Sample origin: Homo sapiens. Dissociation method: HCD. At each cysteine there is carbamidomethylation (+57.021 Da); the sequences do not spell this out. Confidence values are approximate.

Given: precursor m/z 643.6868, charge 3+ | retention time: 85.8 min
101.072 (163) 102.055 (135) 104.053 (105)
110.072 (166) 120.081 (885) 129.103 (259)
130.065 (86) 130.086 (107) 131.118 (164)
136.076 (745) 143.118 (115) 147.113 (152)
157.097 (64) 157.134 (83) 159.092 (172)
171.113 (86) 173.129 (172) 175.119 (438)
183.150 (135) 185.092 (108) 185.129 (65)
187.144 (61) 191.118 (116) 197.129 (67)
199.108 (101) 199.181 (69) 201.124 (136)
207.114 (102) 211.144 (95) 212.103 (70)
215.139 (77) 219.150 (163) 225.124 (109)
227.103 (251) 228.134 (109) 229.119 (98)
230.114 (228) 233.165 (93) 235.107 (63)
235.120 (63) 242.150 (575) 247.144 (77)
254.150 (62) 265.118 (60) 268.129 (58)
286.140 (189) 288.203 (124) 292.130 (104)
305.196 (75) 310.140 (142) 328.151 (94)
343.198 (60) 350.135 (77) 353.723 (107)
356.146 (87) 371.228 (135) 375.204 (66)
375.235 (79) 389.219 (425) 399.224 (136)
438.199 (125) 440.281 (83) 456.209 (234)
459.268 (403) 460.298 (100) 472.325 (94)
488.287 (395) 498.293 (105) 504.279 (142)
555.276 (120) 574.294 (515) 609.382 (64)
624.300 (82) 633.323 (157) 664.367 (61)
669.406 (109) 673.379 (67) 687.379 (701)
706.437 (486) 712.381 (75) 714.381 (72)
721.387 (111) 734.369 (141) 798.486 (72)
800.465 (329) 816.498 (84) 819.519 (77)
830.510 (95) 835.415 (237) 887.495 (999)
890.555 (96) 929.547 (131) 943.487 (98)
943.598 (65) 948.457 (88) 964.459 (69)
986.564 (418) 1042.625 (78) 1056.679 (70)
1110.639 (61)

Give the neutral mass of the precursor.
Evaluating 3 × (m/z − 1.00728) gives 1928.039 Da.

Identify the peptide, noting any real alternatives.
* LQFVPETQVSLLDNGLR | almost certain

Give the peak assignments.
887.50 = y8, 120.08 = immonium F, 687.38 = y6, 242.15 = b2, 574.29 = y5, 175.12 = y1, 389.22 = b3, 986.56 = y9, 459.27 = y4, 488.29 = b4, 800.47 = y7, 456.21 = internal PETQ, 101.07 = immonium Q, 310.14 = internal PET-H2O, 102.06 = immonium E, 288.20 = y2, 555.28 = internal PETQV, 721.39 = y13++, 225.12 = b2-NH3, 943.49 = b8, 328.15 = internal PET, 712.38 = y13-H2O++, 714.38 = b6, 375.20 = internal QFV

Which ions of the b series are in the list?
b2, b3, b4, b6 and b8.

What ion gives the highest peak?
The signal at m/z 887.495 corresponds to y8, namely the last 8 residues (SLLDNGLR), charge 1+.

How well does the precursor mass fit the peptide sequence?
m/z (calc) = 643.6862; error = +1.0 ppm.

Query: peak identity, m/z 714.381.
Peak at m/z 714.381, assigned b6: the first 6 residues (LQFVPE), charge 1+.